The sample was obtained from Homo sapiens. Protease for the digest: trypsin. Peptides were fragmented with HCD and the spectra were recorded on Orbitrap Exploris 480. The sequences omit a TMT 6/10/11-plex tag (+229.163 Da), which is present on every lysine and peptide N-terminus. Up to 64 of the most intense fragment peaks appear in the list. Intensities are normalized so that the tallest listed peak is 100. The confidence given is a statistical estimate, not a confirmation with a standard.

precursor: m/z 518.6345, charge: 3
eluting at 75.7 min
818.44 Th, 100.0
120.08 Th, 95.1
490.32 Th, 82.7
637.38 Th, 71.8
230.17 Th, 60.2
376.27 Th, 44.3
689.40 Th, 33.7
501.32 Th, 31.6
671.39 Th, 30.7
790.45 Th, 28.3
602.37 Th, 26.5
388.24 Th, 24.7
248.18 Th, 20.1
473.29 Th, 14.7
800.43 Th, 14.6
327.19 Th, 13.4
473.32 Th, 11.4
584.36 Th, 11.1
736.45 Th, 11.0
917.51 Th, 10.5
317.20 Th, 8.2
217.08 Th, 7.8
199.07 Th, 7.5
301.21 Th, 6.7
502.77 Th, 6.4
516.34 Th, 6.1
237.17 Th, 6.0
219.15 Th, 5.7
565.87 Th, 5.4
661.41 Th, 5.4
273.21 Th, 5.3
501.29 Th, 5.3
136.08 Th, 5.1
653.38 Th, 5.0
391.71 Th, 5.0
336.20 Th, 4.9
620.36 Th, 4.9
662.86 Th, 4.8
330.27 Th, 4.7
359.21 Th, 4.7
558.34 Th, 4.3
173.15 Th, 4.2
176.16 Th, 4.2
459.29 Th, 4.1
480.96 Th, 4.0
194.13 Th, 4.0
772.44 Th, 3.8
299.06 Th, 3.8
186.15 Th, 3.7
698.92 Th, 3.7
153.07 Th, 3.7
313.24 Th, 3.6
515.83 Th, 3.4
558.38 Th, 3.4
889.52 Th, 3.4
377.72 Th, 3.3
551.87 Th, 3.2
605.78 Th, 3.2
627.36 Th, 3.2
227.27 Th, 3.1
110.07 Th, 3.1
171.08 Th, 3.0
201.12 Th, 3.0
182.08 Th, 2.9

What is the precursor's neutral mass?
That works out to 1552.882 Da: (m/z − 1.00728) × 3.

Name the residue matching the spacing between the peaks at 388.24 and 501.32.
The step is 113.08; leucine or isoleucine (L/I) has residue mass 113.08 and matches it.

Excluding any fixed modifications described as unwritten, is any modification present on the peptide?
No, there is none to report.

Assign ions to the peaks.
818.44: b6
120.08: immonium F
490.32: y2
637.38: y3
230.17: whole tag
376.27: y1
689.40: b5
501.32: b3
671.39: b5-H2O
790.45: a6
602.37: b4
388.24: b2
473.29: y2-NH3
800.43: b6-H2O
473.32: a3
584.36: b4-H2O
736.45: y4
917.51: b7
217.08: SE internal
199.07: SE-H2O internal
301.21: b1
661.41: a5
273.21: a1
620.36: y3-NH3
889.52: a7
201.12: SI internal

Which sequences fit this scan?
ASITSEVFNK
Certainty: high, 99%
Close rivals: nothing close

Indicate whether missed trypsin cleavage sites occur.
None present.

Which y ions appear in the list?
y1, y2, y3 and y4.

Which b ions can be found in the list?
b1, b2, b3, b4, b5, b6 and b7.

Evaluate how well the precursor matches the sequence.
m/z (calc) = 518.6362; error = -3.2 ppm.